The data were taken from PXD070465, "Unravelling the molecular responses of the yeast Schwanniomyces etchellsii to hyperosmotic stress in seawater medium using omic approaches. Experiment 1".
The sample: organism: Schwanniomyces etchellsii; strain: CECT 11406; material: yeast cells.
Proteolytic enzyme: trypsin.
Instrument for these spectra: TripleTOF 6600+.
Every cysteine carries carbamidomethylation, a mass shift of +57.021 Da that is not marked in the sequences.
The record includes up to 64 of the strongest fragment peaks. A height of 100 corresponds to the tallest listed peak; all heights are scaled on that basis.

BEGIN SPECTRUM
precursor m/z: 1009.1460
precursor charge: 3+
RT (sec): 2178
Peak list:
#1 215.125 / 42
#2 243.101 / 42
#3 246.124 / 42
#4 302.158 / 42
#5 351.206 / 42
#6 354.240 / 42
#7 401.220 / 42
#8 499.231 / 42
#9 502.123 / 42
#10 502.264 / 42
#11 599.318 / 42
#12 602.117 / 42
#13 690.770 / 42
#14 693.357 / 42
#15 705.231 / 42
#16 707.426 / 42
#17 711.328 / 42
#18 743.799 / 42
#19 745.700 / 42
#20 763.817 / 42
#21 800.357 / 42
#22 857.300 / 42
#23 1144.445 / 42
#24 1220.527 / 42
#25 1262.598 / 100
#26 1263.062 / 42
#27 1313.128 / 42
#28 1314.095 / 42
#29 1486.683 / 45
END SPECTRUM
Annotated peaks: 351.206: y3+ +GFK | 1220.527: y10+ | 1262.598: y23++ | 1313.128: y24++ +T | 401.220: b4+ | 502.264: b5+ +T | 599.318: b6+ +P
First choice: VGIMTPGDLGSLQEAAQHFDSEDYIGFK (prob. 0.60); another sequence or form (prob. 0.40)
Precursor neutral mass: 3024.416 Da